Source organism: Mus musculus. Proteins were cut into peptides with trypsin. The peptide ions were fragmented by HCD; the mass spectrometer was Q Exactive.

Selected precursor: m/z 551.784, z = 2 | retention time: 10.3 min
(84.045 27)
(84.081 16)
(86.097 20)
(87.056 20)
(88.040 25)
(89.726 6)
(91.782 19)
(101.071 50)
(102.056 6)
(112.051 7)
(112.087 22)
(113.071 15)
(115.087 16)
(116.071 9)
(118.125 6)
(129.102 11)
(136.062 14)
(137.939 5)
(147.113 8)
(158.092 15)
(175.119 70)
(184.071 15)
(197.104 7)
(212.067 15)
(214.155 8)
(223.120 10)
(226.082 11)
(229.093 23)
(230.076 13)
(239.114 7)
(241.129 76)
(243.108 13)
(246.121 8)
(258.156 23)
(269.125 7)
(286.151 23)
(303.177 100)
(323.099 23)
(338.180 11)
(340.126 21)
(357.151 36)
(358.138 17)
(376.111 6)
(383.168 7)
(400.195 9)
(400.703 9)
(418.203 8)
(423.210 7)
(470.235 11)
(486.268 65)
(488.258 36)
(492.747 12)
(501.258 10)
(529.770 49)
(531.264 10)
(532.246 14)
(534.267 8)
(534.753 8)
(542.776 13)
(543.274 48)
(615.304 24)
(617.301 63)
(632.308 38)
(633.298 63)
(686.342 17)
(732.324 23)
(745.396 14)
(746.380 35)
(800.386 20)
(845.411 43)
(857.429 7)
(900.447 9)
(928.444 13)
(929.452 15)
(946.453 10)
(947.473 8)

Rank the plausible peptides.
TRIDEANQR
Confidence: very strong

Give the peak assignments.
ion	m/z
y1	175.119
y2	303.177
y4	488.258
y5	617.301
y6	732.324
y7	845.411
y7^2	423.210
y8^2	501.258
b2	258.156
b4	486.268
b5	615.304
b6	686.342
b7	800.386
b7^2	400.703
b8	928.444
y1-17	158.092
y2-17	286.151
y3-17	400.195
y8-17^2	492.747
b2-17	241.129
a8	900.447
precursor-18^2	542.776
precursor-17^2	543.274
int(NQ)	243.108
E-18 immonium	84.045
L/I immonium	86.097
N immonium	87.056
D immonium	88.040
Q immonium	101.071
E immonium	102.056
R-17 immonium	112.087
b8 M+1	929.452

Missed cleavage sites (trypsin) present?
1, located after R2.

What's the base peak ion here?
Peak at m/z 303.177, assigned y2: the last 2 residues (QR), charge 1+.

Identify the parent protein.
Synaptosomal-associated protein 25 (Snap25, P60879), residues 190 to 198.